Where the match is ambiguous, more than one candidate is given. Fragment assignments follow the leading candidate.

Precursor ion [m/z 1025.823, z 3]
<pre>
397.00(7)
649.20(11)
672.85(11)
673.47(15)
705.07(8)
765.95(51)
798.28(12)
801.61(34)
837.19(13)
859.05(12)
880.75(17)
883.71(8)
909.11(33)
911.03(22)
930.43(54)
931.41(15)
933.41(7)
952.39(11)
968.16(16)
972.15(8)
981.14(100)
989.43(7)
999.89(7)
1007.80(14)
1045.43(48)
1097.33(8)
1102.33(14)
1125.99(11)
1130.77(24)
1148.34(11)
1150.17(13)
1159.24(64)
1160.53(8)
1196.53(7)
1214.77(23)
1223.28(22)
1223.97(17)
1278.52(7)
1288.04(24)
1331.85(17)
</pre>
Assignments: [(649.20, "y_5"), (930.43, "y_8 +PAL"), (672.85, "y_10 2+ +GK[TMT6plex]"), (765.95, "y_12 2+ +GE"), (837.19, "y_14 2+ +AA"), (880.75, "y_15 2+ +S"), (909.11, "y_16 2+ +G"), (952.39, "y_17 2+ +S"), (981.14, "y_18 2+ +G"), (1045.43, "y_19 2+ +E"), (1102.33, "y_20 2+ +L"), (1130.77, "y_21 2+ +G"), (1159.24, "y_22 2+ +G"), (1223.28, "y_23 2+ +Q"), (859.05, "y_24 3+ +E"), (972.15, "y_18-H2O 2+"), (1150.17, "y_22-H2O 2+"), (1278.52, "y_24-H2O 2+"), (397.00, "b_4-H2O"), (798.28, "b_8-H2O"), (1097.33, "b_11-H2O"), (801.61, "y_13 2+ or b_18 2+"), (931.41, "y_8 13C")]
Possible sequences:
1. EPTSSEQGGLEGSGSAAGEGK[TMT6plex]PALSEEER (confident)
Elemental formula: C122[13C]4H204N35[15N]O53 | Matched intensity: 73% | Backbone bonds with an ion: 15 of 28 | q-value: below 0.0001 | Protein match: UBX domain-containing protein 1 (UBXN1, Q04323) | Species: Homo sapiens | Measured neutral mass: 3074.447 Da

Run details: The sample was taken from Homo sapiens. Recorded for this sample: strain: SH-SY5Y; material: cell lysate; extract: streptavidin enrichment of probe-labelled proteins. The protein sample was treated with trypsin for digestion. Instrument: Orbitrap Fusion Lumos (fragmentation by CID). The fragment scans are low resolution (about ±0.5 m/z).